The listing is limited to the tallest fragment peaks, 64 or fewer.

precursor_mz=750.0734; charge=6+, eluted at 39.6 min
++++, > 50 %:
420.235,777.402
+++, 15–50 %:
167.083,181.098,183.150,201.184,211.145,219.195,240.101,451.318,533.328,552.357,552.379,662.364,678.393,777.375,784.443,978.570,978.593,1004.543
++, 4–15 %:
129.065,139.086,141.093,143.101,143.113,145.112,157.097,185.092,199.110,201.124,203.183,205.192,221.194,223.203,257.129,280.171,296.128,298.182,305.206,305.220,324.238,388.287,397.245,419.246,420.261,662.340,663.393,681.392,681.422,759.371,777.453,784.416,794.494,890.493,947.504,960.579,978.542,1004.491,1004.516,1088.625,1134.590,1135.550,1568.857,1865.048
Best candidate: (+304.21)-DLEDLGGMK(+304.21)PTVVTSSGNPSEPLLSQQQPSLETK(+304.21)
Chance of being right: 90%
Formula: C173[13C]21H324N49[15N]3O66S
Calculated mass: 4494.3932 Da
Share of listed intensity explained: 56%
Cleavages seen: 15 of 33
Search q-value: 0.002
From protein: Anion exchange protein (SLC4A1, A0ABI7ZBZ1)
Organism: Felis catus
Fragment matches:
451.318: y1
552.357: y2
681.422: y3
794.494: y4
978.570: y6
420.235: b1
533.328: b2
662.364: b3
777.402: b4
890.493: b5
947.504: b6
1004.516: b7
1135.550: b8
784.443: b9^2
1865.048: b12
663.393: y3-H2O
777.453: y4-NH3
960.579: y6-H2O
1088.625: y7-H2O
759.371: b4-H2O
157.097: int(PS-CO)
167.083: int(PS-H2O)
181.098: int(PT-H2O)
183.150: int(PL-CO)
185.092: int(PS)
199.110: int(PT)
201.124: int(TV)
211.145: int(PL)
397.245: int(PTVV)
678.393: int(GGMK(+304.21))

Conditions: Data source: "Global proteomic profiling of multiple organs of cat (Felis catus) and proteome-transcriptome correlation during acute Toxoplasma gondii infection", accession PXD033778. The sample analysed here came from Felis catus. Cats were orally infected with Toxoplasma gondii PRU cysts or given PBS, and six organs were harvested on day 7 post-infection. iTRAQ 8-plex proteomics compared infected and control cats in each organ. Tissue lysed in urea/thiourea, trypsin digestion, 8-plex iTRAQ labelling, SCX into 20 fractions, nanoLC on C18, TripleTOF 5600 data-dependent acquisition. Experimental condition: time: 7 days post-infection. Proteins were digested with trypsin. Recorded on TripleTOF 5600.